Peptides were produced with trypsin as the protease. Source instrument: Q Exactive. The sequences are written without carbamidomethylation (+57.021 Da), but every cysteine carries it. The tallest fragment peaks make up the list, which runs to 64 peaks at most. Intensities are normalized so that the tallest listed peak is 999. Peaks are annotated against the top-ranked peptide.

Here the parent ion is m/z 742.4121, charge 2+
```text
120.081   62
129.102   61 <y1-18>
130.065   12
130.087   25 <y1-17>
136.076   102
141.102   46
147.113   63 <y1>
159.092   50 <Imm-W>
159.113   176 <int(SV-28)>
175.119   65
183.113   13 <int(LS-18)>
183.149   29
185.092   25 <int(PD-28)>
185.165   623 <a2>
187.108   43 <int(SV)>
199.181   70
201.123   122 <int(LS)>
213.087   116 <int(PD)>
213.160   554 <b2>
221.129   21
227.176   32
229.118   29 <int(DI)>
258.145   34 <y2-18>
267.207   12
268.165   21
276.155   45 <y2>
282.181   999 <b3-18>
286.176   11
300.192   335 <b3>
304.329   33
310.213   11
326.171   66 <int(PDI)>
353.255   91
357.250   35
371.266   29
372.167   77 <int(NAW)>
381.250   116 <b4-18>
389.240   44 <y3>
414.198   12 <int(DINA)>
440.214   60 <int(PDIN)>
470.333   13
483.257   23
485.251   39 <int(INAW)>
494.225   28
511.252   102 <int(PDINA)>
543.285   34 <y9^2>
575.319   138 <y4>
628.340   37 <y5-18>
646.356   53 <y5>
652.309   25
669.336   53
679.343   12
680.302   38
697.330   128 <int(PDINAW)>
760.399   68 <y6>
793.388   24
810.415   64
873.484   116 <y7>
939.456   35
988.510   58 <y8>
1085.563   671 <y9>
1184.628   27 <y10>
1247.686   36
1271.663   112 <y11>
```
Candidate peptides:
#1 VLSVPDINAWIEK, probability 99%
Modifications: none; Theoretical neutral mass: 1482.8082 Da; Precursor mass error: +1.0 ppm; Backbone bonds with an ion: 11 of 12; Measured neutral mass: 1482.810 Da; Order not fixed by the main ion series: V1-L2